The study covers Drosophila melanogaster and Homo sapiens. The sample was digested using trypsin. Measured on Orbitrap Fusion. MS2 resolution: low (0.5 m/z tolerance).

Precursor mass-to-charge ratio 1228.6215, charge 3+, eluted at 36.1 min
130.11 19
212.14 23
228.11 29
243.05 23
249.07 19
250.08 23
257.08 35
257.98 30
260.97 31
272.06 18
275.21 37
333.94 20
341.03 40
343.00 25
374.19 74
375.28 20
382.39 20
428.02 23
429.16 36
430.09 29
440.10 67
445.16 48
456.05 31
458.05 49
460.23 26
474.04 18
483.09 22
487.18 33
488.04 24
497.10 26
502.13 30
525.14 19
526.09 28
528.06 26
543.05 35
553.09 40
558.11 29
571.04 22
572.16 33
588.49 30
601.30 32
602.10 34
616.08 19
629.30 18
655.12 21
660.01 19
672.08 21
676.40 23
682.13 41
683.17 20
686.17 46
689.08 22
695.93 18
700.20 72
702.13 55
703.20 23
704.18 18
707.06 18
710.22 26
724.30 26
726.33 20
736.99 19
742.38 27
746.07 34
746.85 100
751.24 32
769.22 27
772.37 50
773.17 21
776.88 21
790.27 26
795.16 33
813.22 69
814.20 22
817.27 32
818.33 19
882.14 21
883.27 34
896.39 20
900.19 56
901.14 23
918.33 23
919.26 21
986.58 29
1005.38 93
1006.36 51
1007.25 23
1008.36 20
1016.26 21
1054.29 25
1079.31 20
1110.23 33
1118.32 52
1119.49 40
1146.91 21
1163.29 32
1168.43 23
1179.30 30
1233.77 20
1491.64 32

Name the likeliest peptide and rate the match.
AAESVLEISPNINYTVSGESMPYLLSTDGSLAVQK 0.99

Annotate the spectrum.
- 1005.38: y10+
- 374.19: y3+
- 700.20: b7+
- 813.22: b8+
- 440.10: b5-H2O+
- 900.19: b9+
- 702.13: y7+
- 1118.32: y11+
- 1006.36: y10+ M+1
- 458.05: b5+
- 445.16: y4+
- 1119.49: y11+ M+1
- 341.03: b4-H2O+
- 275.21: y2+
- 257.08: y2-H2O+
- 817.27: y8+
- 1491.64: y14+
- 558.11: y5+
- 428.02: y4-NH3+
- 703.20: y7+ M+1
- 901.14: b9+ M+1
- 918.33: y9+
- 571.04: b6+
- 814.20: b8+ M+1
- 375.28: y3+ M+1
- 818.33: y8+ M+1
- 272.06: b3+

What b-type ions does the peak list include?
b3, b5, b6, b7, b8 and b9.

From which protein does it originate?
Combgap, isoform L (cg, A8DYD1, Drosophila melanogaster), residues 23 to 57 (other genes whose proteins hold it: 1).

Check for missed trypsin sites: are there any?
None present.

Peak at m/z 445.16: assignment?
The ion observed at m/z 445.16 is y4+. It represents the last 4 residues (AVQK), charge 1+.